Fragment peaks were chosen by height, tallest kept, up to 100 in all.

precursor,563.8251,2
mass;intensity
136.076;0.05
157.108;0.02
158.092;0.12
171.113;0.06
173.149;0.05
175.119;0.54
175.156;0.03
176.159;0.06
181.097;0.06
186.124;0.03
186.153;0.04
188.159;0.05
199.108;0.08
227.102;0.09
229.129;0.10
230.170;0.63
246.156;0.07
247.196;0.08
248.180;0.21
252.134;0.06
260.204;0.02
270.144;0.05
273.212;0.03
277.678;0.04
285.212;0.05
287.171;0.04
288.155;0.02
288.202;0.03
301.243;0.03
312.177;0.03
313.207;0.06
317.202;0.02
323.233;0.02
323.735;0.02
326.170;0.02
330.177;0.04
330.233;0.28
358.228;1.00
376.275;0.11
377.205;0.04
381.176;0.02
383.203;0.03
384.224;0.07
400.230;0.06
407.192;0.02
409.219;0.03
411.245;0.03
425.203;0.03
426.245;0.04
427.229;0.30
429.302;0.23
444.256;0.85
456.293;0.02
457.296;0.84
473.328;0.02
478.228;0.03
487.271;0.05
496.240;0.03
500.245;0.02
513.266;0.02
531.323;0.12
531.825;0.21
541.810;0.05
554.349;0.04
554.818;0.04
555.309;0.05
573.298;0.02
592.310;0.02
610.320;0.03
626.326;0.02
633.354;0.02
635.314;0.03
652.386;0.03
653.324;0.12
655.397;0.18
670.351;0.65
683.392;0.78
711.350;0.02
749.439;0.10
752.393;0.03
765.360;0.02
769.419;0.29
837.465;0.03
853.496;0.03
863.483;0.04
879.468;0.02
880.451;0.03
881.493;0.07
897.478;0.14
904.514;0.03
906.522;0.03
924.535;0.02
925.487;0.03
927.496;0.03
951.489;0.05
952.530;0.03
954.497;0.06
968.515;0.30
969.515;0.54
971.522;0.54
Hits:
1. [+229.1629]-QVPEPTAR [99%]
Mods: a TMT 6/10/11-plex tag on the N-terminus
Monoisotopic mass: 1125.6345 Da
Precursor error: +1.0 ppm
Backbone bonds with an ion: 6 of 7
Precursor neutral mass: 1125.636 Da
Residues whose order the peaks leave open: P5-T6
Annotated peaks: 358.228 (b1), 444.256 (y4), 457.296 (b2), 683.392 (b4), 670.351 (y6), 230.170 (cleaved tag), 175.119 (y1), 427.229 (y4-NH3), 769.419 (y7), 330.233 (a1), 429.302 (a2), 655.397 (a4), 653.324 (y6-NH3), 158.092 (y1-NH3), 229.129 (y2-NH3), 227.102 (int PE), 199.108 (int PT), 881.493 (b6), 246.156 (y2), 181.097 (int PT-H2O), 171.113 (int PT-CO), 252.134 (int PTA-H2O), 270.144 (int PTA), 555.309 (precursor-NH3++), 554.818 (precursor-H2O++), 554.349 (b3), 426.245 (y4-H2O), 330.177 (y3-NH3), 863.483 (b6-H2O), 853.496 (a6), 952.530 (b7), 425.203 (int PEPT), 496.240 (int PEPTA), 752.393 (y7-NH3), 573.298 (y5), 326.170 (int VPE), 157.108 (y1-H2O), 924.535 (a7)

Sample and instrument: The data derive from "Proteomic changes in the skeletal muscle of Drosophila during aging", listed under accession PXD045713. The sample was sourced from Drosophila melanogaster. Protein digestion was performed with trypsin. Fragment spectra were generated by HCD and measured on Orbitrap Fusion.